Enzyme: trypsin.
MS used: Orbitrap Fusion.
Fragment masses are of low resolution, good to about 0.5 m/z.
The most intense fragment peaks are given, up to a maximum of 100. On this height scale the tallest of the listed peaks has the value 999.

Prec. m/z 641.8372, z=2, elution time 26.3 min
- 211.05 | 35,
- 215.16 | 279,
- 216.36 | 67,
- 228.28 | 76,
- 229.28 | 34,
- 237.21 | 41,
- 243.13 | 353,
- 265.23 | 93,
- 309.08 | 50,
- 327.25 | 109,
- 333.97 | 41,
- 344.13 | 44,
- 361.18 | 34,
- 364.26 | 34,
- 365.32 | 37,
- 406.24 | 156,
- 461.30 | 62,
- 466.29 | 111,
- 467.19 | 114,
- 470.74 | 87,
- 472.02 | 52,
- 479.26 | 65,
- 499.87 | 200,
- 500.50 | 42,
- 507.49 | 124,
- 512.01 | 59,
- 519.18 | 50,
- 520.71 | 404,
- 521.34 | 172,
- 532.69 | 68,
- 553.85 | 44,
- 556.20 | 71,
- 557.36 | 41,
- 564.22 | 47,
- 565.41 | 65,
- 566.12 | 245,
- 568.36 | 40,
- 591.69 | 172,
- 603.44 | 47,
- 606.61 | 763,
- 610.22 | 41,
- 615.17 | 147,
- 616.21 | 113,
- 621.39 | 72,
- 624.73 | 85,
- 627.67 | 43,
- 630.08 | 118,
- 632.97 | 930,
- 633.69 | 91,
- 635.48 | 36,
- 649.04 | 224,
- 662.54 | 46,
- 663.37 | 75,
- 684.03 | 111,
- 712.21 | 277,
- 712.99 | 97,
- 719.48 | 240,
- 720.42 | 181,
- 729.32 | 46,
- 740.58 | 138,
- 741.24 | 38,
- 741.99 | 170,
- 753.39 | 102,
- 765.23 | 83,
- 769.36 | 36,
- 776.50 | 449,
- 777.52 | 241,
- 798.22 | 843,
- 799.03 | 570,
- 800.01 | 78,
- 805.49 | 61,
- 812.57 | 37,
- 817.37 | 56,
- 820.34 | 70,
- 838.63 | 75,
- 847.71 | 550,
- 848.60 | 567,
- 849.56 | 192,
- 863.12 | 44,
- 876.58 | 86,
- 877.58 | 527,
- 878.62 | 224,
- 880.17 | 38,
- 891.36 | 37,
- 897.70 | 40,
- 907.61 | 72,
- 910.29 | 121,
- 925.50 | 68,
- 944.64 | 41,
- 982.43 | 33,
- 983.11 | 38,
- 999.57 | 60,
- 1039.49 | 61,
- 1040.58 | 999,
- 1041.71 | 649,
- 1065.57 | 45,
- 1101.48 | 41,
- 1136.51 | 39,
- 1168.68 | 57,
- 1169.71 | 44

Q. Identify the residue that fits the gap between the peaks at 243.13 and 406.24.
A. The residue mass of tyrosine (Y) is 163.06, which matches the gap of 163.11.

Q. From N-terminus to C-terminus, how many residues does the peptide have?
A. Residue count: 12.

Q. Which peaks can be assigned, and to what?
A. 365.32: y3, 466.29: y4, 565.41: y5, 662.54: y6, 719.48: y7, 776.50: y8, 877.58: y9, 1040.58: y10, 520.71: y10^2, 243.13: b2, 406.24: b3, 621.39: b6, 817.37: b8, 1065.57: b10, 215.16: a2, 479.26: a4, 632.97: precursor-H2O^2, 777.52: y8+i, 878.62: y9+i, 1041.71: y10+i

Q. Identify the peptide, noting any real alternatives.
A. IEYTGGPVTFAK (99%)

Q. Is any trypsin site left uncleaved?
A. It has none.

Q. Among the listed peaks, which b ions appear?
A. b2, b3, b6, b8 and b10.

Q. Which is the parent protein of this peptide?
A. Phosphoribosylformylglycinamidine synthase (B2M23_13550, A0AAC9QVH2), residues 957 to 968 (other genes whose proteins hold it: 1).

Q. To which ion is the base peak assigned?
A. The signal at m/z 1040.58 corresponds to y10, namely the last 10 residues (YTGGPVTFAK), charge 1+.